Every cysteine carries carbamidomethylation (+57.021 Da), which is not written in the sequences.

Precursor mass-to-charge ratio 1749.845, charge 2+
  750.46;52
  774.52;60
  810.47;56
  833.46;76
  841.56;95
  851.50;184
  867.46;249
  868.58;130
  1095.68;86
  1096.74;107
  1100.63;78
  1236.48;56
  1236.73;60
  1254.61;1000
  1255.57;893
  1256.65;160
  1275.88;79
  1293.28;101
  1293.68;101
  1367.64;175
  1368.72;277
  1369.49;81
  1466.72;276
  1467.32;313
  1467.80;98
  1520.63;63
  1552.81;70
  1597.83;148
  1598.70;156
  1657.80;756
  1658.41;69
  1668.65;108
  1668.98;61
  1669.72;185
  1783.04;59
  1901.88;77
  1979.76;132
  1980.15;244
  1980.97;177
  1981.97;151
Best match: VSPLGNPAMPMPVPMPTLAMVLPGMEGMATAMMK (prob. 90%)
Theoretical neutral mass: 3497.6819 Da; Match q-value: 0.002; Organism: Acidithiobacillus caldus; Observed mass: 3497.675 Da; Order not fixed by the main ion series: V1-M9, P10-M11, P12-M15, P16-L18, P23-G24, M25-K34
Identified fragments: y12 at 1254.61, y12+i at 1255.57, y14 at 1466.72, b9 at 867.46, y19 at 1980.15, y19+i at 1980.97, y13 at 1367.64, y15+i at 1598.70, y15 at 1597.83, b9+i at 868.58, y16 at 1668.65, b11 at 1095.68, y10 at 1100.63, b19 at 1901.88, y12-H2O at 1236.73

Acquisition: The origin of the sample is Acidithiobacillus caldus. Part of a biomining project studying planktonic and mineral-attached (biofilm) cells of acidophilic bacteria during chalcopyrite bioleaching, alone or in combinations and inoculation orders. This dataset holds proteomes of planktonic Acidithiobacillus caldus cells. Proteolysis was carried out with trypsin. Note that the instrument was LTQ Orbitrap Elite. Fragment masses are of low resolution, good to about 0.5 m/z.